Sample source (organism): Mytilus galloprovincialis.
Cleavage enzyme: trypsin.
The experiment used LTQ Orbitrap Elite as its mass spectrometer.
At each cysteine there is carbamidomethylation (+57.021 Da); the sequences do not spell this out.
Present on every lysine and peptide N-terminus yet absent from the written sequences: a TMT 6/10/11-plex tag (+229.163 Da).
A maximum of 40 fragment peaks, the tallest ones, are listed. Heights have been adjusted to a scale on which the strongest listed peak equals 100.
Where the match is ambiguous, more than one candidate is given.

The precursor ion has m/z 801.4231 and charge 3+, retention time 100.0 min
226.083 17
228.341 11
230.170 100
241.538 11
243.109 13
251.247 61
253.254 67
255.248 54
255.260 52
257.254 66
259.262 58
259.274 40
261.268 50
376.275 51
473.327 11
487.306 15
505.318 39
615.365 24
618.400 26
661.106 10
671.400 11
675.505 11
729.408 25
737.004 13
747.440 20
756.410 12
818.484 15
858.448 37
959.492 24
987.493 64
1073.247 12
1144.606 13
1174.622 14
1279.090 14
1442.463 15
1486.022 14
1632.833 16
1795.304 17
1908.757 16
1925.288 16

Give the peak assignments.
376.275	y1 +K
505.318	y2 +E
618.400	y3 +L
747.440	y4 +E
818.484	y5 +A
1174.622	y8 +NQN
487.306	b3 +IGS
615.365	b4 +Q
729.408	b5 +N
858.448	b6 +E
987.493	b7 +E
959.492	a7
230.170	tag ion

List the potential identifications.
#1 IGSQNEEIQNQNAELEK, 99%

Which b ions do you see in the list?
b3, b4, b5, b6 and b7.